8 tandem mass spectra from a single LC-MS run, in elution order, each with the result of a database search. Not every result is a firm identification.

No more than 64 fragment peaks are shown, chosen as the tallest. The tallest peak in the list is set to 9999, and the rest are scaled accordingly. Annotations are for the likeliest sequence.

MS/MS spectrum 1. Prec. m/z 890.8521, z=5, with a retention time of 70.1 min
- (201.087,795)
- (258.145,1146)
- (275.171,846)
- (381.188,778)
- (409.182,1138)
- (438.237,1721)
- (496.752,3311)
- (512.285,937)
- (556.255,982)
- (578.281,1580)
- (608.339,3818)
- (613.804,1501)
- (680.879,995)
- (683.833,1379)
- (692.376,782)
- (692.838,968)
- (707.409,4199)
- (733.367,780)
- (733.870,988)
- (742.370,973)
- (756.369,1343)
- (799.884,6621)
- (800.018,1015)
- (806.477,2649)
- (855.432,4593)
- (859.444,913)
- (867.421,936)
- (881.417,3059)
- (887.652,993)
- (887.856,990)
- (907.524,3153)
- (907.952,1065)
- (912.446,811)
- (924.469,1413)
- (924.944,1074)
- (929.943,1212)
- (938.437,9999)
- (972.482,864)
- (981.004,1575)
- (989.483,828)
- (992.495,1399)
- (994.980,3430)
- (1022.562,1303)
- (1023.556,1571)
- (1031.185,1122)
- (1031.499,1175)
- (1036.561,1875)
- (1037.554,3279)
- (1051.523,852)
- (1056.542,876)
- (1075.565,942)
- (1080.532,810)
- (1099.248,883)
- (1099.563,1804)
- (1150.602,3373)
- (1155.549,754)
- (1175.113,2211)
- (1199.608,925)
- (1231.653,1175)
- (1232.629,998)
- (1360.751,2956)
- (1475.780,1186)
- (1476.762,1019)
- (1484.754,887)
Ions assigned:
275.171,y2 +QK
438.237,y3 +Y
608.339,y5 +GL
707.409,y6 +V
806.477,y7 +V
907.524,y8 +T
1036.561,y9 +E
1150.602,y10 +N
1360.751,y12 +PL
680.879,y12++
1475.780,y13 +D
1037.554,y18++
1175.113,y20++ +GW(+31.99)
1231.653,y21++ +I
1056.542,y27+++
1075.565,y28+++ +G
1099.248,y29+++ +A
201.087,b2 +AE
409.182,b4 +AH
556.255,b5 +F
756.369,b7 +SL
855.432,b8 +V
992.495,b9 +H
496.752,b9++
1155.549,b10 +Y
578.281,b10++
613.804,b11++ +A
692.838,b13++ +GT
742.370,b14++ +V
799.884,b15++ +D
881.417,b16++ +Y
938.437,b17++ +N
994.980,b18++ +I
1051.523,b19++ +I
258.145,y2-NH3
683.833,b13-H2O++
733.367,b14-H2O++
381.188,a4
733.870,b14-H2O++ isotope
Top hit: AEAHFSLVHYAGTVDYNIIGW(+31.99)LDKNKDPLNETVVGLYQK 0.85 or none of these 0.15

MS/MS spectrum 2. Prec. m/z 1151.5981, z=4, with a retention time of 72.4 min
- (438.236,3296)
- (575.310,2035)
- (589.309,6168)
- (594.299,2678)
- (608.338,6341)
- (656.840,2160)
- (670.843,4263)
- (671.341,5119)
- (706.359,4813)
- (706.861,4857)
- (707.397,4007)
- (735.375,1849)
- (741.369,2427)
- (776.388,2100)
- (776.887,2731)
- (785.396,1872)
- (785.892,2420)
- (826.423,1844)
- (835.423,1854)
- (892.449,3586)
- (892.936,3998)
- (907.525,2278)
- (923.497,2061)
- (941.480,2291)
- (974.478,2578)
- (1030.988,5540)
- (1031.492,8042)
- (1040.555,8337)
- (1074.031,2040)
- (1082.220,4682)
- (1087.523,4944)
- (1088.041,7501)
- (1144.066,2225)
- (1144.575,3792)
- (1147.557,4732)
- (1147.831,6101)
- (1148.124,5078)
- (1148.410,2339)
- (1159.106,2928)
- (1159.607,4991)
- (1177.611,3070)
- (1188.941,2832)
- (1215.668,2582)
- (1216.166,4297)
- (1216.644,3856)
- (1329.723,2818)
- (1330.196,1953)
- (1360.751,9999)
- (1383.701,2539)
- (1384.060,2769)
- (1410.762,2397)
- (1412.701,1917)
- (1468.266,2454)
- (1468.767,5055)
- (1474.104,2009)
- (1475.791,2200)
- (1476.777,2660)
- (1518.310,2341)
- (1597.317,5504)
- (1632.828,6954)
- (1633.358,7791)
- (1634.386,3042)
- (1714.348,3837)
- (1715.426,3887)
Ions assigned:
438.236,y3 +YQK
608.338,y5 +GL
707.397,y6 +V
907.525,y8 +TV
1360.751,y12
1475.791,y13 +D
1031.492,b9-H2O
Top hit: QEAHFSLVHYAGTVDYNILGWLQKNK(+114.04)DPLNETVVGLYQK at M+1 0.35 or QEAHFSLVHYAGTVDYNILGWLQK(+114.04)NKDPLNETVVGLYQK at M+1 0.20 or none of these 0.45

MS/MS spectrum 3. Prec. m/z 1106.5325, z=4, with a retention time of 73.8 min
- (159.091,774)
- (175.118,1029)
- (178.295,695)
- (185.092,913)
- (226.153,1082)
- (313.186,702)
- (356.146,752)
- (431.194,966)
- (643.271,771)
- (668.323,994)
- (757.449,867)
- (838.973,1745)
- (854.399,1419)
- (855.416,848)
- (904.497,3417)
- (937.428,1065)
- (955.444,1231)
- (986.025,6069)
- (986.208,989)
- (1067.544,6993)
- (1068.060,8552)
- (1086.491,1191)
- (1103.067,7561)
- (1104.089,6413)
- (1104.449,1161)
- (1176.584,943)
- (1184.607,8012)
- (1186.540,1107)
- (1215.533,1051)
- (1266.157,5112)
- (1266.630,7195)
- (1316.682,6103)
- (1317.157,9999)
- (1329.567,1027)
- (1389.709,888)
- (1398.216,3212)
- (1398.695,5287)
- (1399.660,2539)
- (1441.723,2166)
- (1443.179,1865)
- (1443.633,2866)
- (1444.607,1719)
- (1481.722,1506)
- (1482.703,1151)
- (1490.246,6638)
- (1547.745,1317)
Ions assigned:
175.118,y1 +R
757.449,y13++
838.973,y14++ +Y
904.497,y15++ +M
986.025,y16++ +Y
1067.544,y17++ +Y
1103.067,y18++ +A
1184.607,y19++ +Y
1266.157,y20++ +Y
1316.682,y21++ +T
1398.216,y22++ +Y
1441.723,y23++ +S
1490.246,y24++ +P
185.092,b2 +SP
313.186,b3 +K
668.323,b6 +PEE
854.399,b7 +W
955.444,b8 +T
1086.491,b9 +M
1215.533,b10 +E
1329.567,b11 +N
1443.633,b12 +N
1389.709,y22-NH3++
1481.722,y24-NH3++
937.428,b8-H2O
226.153,internal-PK
356.146,internal-PEE
643.271,internal-PEEWT
159.091,imm. W
Top hit: SPKPEEWTMENNPSYTYYAYYMYANITVLNSLRKER at M+1 0.75 or SPKPEEWTMENN(+0.98)PSYTYYAYYMYANITVLNSLRKER 0.25

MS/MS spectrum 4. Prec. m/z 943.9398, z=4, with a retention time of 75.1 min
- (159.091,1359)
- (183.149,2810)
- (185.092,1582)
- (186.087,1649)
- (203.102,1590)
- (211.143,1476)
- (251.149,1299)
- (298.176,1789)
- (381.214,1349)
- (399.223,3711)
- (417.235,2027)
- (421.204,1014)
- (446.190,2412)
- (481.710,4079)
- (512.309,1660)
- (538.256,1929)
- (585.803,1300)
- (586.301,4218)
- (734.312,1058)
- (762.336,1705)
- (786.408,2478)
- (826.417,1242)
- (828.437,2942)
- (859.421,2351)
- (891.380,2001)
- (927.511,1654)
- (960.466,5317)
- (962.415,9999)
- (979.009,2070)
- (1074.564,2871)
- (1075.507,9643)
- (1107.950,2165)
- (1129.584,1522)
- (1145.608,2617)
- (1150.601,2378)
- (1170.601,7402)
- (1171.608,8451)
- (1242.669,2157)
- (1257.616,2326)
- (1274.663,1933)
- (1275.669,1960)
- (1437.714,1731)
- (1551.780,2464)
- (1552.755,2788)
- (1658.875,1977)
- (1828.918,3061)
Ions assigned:
586.301,y5
828.437,y6 +K(+114.04)
927.511,y7 +V
1074.564,y8 +F
1145.608,y9 +A
1274.663,y10 +E
1437.714,y11 +Y
1551.780,y12 +N
762.336,b6
891.380,b7 +E
446.190,b7++
962.415,b8 +A
481.710,b8++
1075.507,b9 +L
538.256,b9++
1257.616,y10-NH3
186.087,internal-GQ
251.149,internal-HI
1275.669,y10 isotope
Top hit: M(+15.99)KEEEVEALLAGQEDSNGC(+57.02)INYEAFVK(+114.04)HIMSV at M+2 0.65 or M(+15.99)KEEEVEALLAGQEDSN(+0.98)GC(+57.02)INYEAFVK(+114.04)HIMSV at M+1 0.20 or M(+15.99)KEEEVEALLAGQEDSNGC(+57.02)IN(+0.98)YEAFVK(+114.04)HIMSV at M+1 0.05

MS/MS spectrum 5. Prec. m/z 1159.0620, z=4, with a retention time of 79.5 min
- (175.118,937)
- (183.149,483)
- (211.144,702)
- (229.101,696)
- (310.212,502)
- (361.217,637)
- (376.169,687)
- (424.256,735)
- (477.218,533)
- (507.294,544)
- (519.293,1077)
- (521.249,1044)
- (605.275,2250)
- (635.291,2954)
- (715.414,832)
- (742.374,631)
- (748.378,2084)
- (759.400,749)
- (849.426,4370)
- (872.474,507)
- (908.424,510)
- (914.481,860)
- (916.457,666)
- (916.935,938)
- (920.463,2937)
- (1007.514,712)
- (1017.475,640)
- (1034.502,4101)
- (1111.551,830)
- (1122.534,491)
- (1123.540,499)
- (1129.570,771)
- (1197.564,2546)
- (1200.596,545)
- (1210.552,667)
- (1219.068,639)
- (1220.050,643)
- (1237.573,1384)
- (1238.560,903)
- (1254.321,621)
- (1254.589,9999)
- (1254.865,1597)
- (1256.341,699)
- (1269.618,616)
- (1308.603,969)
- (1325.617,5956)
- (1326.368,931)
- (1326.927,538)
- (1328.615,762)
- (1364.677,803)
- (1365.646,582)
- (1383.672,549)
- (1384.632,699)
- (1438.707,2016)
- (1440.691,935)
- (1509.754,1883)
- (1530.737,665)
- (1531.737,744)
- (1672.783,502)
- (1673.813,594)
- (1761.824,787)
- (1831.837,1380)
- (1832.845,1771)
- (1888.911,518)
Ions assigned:
175.118,y1 +R
361.217,y3 +SV
521.249,y4 +C(+57.02)
635.291,y5 +N
748.378,y6 +L
849.426,y7 +T
920.463,y8 +A
1034.502,y9 +N
1197.564,y10 +Y
1254.589,y11 +G
1325.617,y12 +A
1438.707,y13 +I
1509.754,y14 +A
1672.783,y15 +Y
519.293,b4
715.414,b6 +PV
1007.514,b8 +YE
1122.534,b9 +D
1269.618,b10 +F
1383.672,b11 +N
1530.737,b12 +F
1831.837,b15 +TEA
1017.475,y9-NH3
1237.573,y11-NH3
1308.603,y12-NH3
1673.813,y30-NH3++
1365.646,b11-H2O
1364.677,b23-NH3++
183.149,internal-PL-CO
211.144,internal-PL
229.101,internal-PM
310.212,internal-PLV
376.169,internal-PMF
424.256,internal-PLVN
477.218,internal-PMFT
605.275,internal-PMFTQ
1123.540,b9 isotope
1531.737,b12 isotope
1832.845,b15 isotope
Top hit: IYKNPVYEDFNFTEAPMFTQPLVNTYAIAGYNATLNC(+57.02)SVR at M+1 0.75 or none of these 0.25

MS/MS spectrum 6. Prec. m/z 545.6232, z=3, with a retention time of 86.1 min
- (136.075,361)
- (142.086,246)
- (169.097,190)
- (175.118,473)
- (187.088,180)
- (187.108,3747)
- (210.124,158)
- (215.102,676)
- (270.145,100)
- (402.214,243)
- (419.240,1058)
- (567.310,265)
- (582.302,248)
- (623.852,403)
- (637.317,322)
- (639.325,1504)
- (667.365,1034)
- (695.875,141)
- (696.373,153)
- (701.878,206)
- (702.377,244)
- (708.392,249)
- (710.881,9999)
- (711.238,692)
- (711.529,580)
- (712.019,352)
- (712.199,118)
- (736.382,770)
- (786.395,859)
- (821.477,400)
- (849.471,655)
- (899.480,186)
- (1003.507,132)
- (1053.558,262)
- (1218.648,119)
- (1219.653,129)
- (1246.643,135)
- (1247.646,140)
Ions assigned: no ion series assigned
Top hit: none found

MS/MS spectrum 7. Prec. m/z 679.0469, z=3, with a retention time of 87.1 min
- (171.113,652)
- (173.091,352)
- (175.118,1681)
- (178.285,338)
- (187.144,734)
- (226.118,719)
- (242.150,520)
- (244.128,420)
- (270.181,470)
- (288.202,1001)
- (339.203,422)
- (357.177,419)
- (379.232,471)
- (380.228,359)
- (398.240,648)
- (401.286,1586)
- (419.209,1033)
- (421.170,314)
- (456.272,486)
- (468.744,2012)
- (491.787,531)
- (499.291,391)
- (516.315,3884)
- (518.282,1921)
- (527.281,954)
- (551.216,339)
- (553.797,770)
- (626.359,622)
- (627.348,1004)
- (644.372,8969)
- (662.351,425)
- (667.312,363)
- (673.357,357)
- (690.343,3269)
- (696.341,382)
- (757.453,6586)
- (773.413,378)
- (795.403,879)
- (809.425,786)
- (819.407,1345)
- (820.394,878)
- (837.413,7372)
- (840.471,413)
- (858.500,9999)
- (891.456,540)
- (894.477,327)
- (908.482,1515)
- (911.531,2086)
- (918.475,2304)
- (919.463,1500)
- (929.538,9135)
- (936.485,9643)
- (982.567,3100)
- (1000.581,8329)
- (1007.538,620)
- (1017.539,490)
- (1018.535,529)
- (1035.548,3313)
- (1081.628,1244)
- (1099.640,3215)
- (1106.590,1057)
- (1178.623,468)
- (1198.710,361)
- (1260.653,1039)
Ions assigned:
175.118,y1 +R
288.202,y2 +I
401.286,y3 +I
516.315,y4 +D
644.372,y5 +Q
757.453,y6 +L
379.232,y6++
858.500,y7 +T
929.538,y8 +A
1000.581,y9 +A
1099.640,y10 +V
1198.710,y11 +V
270.181,b2 +(+27.99)-LK
398.240,b3 +Q
527.281,b4 +E
690.343,b5 +Y
837.413,b6 +F
419.209,b6++
936.485,b7 +V
468.744,b7++
1035.548,b8 +V
518.282,b8++
1106.590,b9 +A
553.797,b9++
499.291,y4-NH3
626.359,y5-H2O
627.348,y5-NH3
911.531,y8-H2O
456.272,y8-H2O++
982.567,y9-H2O
491.787,y9-H2O++
1081.628,y10-H2O
380.228,b3-H2O
819.407,b6-H2O
820.394,b6-NH3
918.475,b7-H2O
919.463,b7-NH3
1017.539,b8-H2O
1260.653,b11-H2O
662.351,a5
908.482,a7
171.113,internal-VA
173.091,internal-AT
226.118,internal-AAT-H2O
242.150,internal-LQ
244.128,internal-AAT
357.177,internal-LQD
421.170,internal-QEY
1018.535,b8-H2O isotope
Top hit: (+27.99)-LKQEYFVVAATLQDIIR 0.75 or none of these 0.25

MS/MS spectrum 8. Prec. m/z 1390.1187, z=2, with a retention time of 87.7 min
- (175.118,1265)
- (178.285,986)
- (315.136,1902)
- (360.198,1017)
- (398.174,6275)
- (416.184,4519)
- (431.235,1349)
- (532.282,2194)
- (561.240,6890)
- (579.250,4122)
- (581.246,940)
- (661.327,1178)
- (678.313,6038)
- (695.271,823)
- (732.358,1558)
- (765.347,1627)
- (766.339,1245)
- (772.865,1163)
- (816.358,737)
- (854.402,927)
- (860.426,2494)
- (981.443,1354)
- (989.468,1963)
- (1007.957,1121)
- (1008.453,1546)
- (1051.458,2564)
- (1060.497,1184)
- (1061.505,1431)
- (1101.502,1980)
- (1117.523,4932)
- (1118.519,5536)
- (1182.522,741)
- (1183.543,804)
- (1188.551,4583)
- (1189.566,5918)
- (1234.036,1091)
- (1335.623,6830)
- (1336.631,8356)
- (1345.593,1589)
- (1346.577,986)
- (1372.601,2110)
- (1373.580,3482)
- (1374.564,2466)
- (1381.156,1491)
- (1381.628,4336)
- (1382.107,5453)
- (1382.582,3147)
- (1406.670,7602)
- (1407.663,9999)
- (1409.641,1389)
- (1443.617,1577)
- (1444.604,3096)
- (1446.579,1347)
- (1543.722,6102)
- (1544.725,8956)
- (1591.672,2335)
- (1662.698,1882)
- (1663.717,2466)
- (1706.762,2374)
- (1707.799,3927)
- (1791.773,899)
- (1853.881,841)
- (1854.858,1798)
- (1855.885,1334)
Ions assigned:
175.118,y1 +R
360.198,y3 +AN
431.235,y4 +A
532.282,y5 +T
661.327,y6 +E
732.358,y7 +A
860.426,y8 +Q
989.468,y9 +E
1060.497,y10 +A
1117.523,y11 +G
1188.551,y12 +A
1335.623,y13 +F
1406.670,y14 +A
1543.722,y15 +H
1706.762,y16 +Y
1853.881,y17 +F
1373.580,b11
1345.593,y24-H2O++
1051.458,b19-NH3++
1381.628,precursor-NH3++
1061.505,y10 isotope
1118.519,y11 isotope
1336.631,y13 isotope
1407.663,y14 isotope
1544.725,y15 isotope
Top hit: AIMTYVSC(+57.02)FYHAFAGAEQAETAANR 0.90

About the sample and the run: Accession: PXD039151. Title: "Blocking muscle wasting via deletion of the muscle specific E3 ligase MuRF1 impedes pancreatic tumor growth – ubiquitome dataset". Sample organism: Mus musculus. The sample: material: tibialis anterior muscle (pooled); extract: diGly (K-ε-GG) ubiquitin remnant peptide enrichment. Digestion protease: trypsin. Instrument and fragmentation method: Orbitrap Fusion Lumos, HCD.